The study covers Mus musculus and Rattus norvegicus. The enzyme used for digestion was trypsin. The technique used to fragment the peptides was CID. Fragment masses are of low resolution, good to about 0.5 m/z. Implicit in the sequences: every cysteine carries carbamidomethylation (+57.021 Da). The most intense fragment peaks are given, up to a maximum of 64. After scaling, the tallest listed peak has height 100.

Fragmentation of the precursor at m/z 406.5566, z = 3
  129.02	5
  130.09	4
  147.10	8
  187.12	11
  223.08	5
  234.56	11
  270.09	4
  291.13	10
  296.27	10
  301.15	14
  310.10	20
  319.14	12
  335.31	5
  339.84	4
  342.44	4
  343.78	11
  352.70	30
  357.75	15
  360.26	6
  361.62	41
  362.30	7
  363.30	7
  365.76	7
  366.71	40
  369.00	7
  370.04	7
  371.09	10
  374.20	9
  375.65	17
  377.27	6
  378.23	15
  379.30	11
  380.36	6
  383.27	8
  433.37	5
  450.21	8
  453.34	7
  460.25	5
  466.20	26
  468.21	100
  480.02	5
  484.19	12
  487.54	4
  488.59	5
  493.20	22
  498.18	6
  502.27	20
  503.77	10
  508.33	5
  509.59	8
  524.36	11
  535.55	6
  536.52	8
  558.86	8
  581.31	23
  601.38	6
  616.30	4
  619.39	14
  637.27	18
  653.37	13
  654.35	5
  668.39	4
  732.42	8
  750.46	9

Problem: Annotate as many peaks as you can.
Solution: y1 at 147.10; y2 at 310.10; y4 at 468.21; y4++ at 234.56; y5 at 581.31; y5++ at 291.13; y6 at 668.39; y7++ at 383.27; y9++ at 502.27; y10++ at 558.86; b4 at 453.34; b6 at 637.27; b6++ at 319.14; b7 at 750.46; b7++ at 375.65; b10++ at 536.52; y1-H2O at 129.02; y4-H2O at 450.21; b7-H2O++ at 366.71; a2 at 187.12

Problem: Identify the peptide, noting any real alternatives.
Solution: TIHTPSLASYK
Conf.: 0.99